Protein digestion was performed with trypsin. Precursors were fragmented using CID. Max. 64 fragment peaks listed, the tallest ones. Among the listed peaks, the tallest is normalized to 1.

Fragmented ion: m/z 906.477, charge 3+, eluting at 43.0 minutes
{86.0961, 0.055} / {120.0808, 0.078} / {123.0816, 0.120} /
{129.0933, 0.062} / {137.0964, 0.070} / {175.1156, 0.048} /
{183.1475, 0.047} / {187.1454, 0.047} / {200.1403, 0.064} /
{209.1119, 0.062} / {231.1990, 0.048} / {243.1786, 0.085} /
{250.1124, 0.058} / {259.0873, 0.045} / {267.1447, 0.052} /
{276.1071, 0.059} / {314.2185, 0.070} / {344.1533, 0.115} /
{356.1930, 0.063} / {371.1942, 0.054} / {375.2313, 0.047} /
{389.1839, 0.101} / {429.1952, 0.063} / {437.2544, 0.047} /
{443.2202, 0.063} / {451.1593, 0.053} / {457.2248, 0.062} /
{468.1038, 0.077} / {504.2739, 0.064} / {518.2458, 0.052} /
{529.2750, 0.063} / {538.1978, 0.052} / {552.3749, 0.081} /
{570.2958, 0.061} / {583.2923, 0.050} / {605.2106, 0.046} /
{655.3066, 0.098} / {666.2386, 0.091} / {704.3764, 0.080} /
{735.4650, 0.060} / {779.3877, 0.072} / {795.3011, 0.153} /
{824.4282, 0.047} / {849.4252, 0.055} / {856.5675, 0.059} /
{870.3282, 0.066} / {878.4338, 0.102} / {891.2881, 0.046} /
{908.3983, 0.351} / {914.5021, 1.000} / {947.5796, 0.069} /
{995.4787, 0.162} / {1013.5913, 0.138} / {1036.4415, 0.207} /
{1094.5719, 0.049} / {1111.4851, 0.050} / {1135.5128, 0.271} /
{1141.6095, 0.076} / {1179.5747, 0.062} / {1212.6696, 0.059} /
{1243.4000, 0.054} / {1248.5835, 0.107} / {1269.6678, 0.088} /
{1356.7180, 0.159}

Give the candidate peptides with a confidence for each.
M(ox)FDQQEIQVLISGAQVPISLEDLK, probability 99%

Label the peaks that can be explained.
86.0961: imm. L/I, 120.0808: imm. F, 356.1930: internal GAQV, 371.1942: internal QEI, 375.2313: y3, 504.2739: y4, 538.1978: b4, 704.3764: y6, 795.3011: b6, 908.3983: b7, 914.5021: y8, 1013.5913: y9, 1036.4415: b8, 1135.5128: b9, 1212.6696: y11, 1248.5835: b10, 1356.7180: y13

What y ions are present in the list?
y3, y4, y6, y8, y9, y11 and y13.

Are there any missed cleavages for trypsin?
Zero missed sites.